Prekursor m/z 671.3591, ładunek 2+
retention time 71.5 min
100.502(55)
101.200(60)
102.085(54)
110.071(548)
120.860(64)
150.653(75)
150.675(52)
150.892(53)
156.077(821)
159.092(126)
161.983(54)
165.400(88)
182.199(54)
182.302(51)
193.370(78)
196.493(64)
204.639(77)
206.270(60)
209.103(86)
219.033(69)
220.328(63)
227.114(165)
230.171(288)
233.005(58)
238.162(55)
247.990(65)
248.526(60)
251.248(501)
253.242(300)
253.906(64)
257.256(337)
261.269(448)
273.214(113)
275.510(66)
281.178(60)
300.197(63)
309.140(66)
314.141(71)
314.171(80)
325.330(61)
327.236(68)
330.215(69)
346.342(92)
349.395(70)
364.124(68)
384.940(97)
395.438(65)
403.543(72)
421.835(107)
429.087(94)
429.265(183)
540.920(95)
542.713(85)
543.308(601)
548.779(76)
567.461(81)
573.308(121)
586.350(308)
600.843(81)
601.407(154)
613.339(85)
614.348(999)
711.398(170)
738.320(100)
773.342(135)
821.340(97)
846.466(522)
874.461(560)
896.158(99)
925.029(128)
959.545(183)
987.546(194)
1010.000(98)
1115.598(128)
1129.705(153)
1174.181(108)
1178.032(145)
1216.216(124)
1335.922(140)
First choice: [TMT6plex]-AQNAPYLQAH
Estimated probability: 99%
Alternatives: nothing close
Mods: a TMT 6/10/11-plex tag on the N-terminus
Molecular formula: C57[13C]4H93N16[15N]O17
Calculated mass: 1340.7040 Da
Precursor error: -0.3 ppm
Matched intensity: 48%
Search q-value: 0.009
Protein's organism: Mytilus galloprovincialis
Specificity: one end was not made by the enzyme
Peak annotations: [(110.071, "Imm-H"), (156.077, "y1"), (209.103, "y2-H2O"), (227.114, "y2"), (230.171, "cleaved tag"), (273.214, "a1"), (429.265, "b2"), (543.308, "b3"), (586.350, "a4"), (614.348, "b4"), (711.398, "b5"), (846.466, "a6"), (874.461, "b6"), (959.545, "a7"), (987.546, "b7"), (1115.598, "b8")]

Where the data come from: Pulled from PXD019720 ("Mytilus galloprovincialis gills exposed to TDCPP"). The sample under study is from Mytilus galloprovincialis. The sample: run type: fraction series; material: gills; mixed conditions: control, solvent control (acetone) and TDCPP 10 µg/L at 7 and 28 days; extract: high pH reversed-phase peptide fraction; fraction: fraction 7. Proteins were proteolysed with trypsin. Tandem mass spectra were obtained on LTQ Orbitrap Elite.